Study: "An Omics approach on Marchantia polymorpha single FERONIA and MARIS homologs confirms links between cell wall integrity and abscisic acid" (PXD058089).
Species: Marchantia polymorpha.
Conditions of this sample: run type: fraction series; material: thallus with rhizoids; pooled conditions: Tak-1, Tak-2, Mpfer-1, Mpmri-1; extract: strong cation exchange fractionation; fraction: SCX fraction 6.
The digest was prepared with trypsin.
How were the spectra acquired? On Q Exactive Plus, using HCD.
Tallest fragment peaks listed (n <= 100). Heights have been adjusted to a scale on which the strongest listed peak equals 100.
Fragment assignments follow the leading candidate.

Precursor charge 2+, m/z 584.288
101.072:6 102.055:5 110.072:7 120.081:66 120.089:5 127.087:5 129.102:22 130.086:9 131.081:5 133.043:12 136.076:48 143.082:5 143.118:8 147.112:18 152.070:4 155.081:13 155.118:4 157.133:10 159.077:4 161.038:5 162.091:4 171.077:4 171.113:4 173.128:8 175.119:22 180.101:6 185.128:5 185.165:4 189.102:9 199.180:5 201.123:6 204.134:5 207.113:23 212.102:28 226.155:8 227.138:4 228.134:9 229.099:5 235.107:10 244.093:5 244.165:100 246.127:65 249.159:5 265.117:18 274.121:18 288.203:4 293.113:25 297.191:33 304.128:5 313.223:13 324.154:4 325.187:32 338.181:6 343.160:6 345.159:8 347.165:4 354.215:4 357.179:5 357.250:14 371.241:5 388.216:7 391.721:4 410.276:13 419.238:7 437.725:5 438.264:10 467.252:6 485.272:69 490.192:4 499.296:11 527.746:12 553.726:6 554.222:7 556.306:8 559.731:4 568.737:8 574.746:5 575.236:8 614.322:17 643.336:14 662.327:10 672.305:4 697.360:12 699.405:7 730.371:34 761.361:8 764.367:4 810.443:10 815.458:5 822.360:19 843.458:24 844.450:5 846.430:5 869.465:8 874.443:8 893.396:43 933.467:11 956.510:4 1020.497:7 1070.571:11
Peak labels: y(1) 147.112, y(2) 244.165, y(3) 357.250, y(6) 699.405, y(7) 846.430, y(8) 933.467, y(9) 1020.497, b(2) 235.107, y(1)-H2O 129.102, y(1)-NH3 130.086, y(2)-H2O 226.155, y(2)-NH3 227.138, y(8)-CH4SO 869.465, b(3)-H2O 304.128, a(2) 207.113, NEV internal 343.160, M(ox)NEV internal 490.192, imm E 102.055, imm F 120.081
Proposed peptides:
#1 FSSM(ox)NEVLPK (confidence 99%)
PTMs: oxidation on M4
Formula: C51H82N12O17S
Calculated monoisotopic mass: 1166.5642 Da
Share of listed intensity explained: 26%
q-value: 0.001
Precursor neutral mass: 1166.561 Da
Order taken from the database: N5-V7
Looks chimeric with: C(cam)IAC(cam)EVC(cam)VR (2+, m/z 583.76): y(1) 175.119, b(2) 274.121, b(3) 345.159, y(5) 662.327, y(6) 822.360, y(7) 893.396